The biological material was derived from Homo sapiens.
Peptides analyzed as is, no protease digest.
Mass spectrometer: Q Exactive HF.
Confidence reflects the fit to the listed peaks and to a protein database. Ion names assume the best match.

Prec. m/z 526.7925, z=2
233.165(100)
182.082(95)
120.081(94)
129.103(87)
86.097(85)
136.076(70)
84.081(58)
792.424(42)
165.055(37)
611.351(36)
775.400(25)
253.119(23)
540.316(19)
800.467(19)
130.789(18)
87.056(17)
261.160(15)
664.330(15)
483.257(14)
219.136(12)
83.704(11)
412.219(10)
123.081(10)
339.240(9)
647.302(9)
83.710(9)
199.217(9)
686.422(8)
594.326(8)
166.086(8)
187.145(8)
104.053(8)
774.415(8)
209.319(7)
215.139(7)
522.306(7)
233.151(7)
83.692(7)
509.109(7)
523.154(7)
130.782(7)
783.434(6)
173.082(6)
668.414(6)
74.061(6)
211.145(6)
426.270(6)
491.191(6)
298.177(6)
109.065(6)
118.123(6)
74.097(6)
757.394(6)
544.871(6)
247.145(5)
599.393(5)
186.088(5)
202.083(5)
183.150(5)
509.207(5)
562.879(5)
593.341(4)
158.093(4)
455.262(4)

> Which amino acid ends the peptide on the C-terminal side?
Y (tyrosine).

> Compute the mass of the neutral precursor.
In daltons, 1051.570, from (m/z − 1.00728) × 2.

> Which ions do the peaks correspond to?
182.082 [y1]; 253.119 [y2]; 664.330 [y6]; 792.424 [y7]; 261.160 [b2]; 599.393 [b5]; 686.422 [b6]; 800.467 [b7]; 647.302 [y6-NH3]; 774.415 [y7-H2O]; 775.400 [y7-NH3]; 668.414 [b6-H2O]; 783.434 [b7-NH3]; 233.165 [a2]; 158.093 [internal-NA-CO]; 183.150 [internal-PL-CO]; 186.088 [internal-NA]; 202.083 [internal-SN]; 211.145 [internal-PL]; 298.177 [internal-PLS]; 339.240 [internal-IKP]; 412.219 [internal-PLSN]; 426.270 [internal-KPLS]; 483.257 [internal-PLSNA]; 84.081 [Imm-K-NH3]; 86.097 [Imm-L/I]; 87.056 [Imm-N]; 120.081 [Imm-F]; 136.076 [Imm-Y]

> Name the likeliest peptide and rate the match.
{"FIKPLSNAY": 0.99}

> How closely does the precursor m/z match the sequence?
Error +0.2 ppm vs. calculated m/z 526.7924.

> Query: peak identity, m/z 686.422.
The peak at m/z 686.422 comes from b6, that is, the first 6 residues (FIKPLS), charge 1+.